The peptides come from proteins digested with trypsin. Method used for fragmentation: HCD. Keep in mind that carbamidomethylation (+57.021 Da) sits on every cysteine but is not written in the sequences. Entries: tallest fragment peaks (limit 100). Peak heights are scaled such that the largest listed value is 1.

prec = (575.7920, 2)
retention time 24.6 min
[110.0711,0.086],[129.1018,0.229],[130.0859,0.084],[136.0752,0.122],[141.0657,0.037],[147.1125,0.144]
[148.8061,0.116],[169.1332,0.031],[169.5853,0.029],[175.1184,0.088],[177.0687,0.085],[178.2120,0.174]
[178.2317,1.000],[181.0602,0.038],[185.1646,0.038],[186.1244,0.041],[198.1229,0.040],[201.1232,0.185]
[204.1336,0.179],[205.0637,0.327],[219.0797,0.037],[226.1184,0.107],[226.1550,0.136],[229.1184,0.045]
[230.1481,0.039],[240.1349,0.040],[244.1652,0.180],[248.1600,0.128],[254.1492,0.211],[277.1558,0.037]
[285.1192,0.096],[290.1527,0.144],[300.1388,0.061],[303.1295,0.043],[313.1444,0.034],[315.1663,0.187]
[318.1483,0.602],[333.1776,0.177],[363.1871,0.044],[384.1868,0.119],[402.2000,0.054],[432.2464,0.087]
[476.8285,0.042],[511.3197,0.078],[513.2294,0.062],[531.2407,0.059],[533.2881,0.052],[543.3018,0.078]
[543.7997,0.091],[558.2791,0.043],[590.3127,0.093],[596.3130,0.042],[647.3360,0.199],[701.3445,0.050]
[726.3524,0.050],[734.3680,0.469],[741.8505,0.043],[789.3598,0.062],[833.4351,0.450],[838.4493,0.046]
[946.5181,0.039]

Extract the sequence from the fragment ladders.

Since the precursor at m/z 575.7920 has charge 2+, its neutral mass is 1149.569 Da.

y fragments, read from the C-terminus, starting with one water and one proton (19.018):
y1 147.1125: +128.0947 = K
y2 204.1336: +57.0211 = G
y3 333.1776: +129.0440 = E
y4 432.2464: +99.0688 = V
y5 533.2881: +101.0417 = T
y6 590.3127: +57.0246 = G
y7 647.3360: +57.0233 = G
y8 734.3680: +87.0320 = S
y9 833.4351: +99.0671 = V
y10 946.5181: +113.0830 = L/I
Last y ion to whole peptide (MH+): 204.06 = a gap (could be G + M(+15.99), in either order)

b ladder (N-terminus first), start = proton (1.007):
b2 205.0637: +204.0564 = a gap (could be G + M(+15.99), in either order)
b3 318.1483: +113.0846 = L/I

These steps get as far as [gap 204.0564]LVSGGTVEGK, leaving the gaps open. L = Leu or Ile.

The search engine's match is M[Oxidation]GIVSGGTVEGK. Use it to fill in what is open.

M[Oxidation]G weighs 204.057, for the gap of 204.0564.
Its calculated mass is 1149.570 Da, and the precursor gives 1149.569.

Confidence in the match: 0.99
Identified fragments: 318.1483 b3+, 734.3680 y8+, 833.4351 y9+, 205.0637 b2+, 129.1018 y1-H2O+, 254.1492 b3-CH4SO+, 647.3360 y7+, 315.1663 y3-H2O+, 201.1232 int. TV, 204.1336 y2+, 333.1776 y3+, 147.1125 y1+, 290.1527 a3+, 590.3127 y6+, 432.2464 y4+, 177.0687 a2+, 130.0859 y1-NH3+, 300.1388 b3-H2O+, 533.2881 y5+, 229.1184 int. VE, 303.1295 int. SGGT, 186.1244 y2-H2O+, 946.5181 y10+, 141.0657 b2-CH4SO+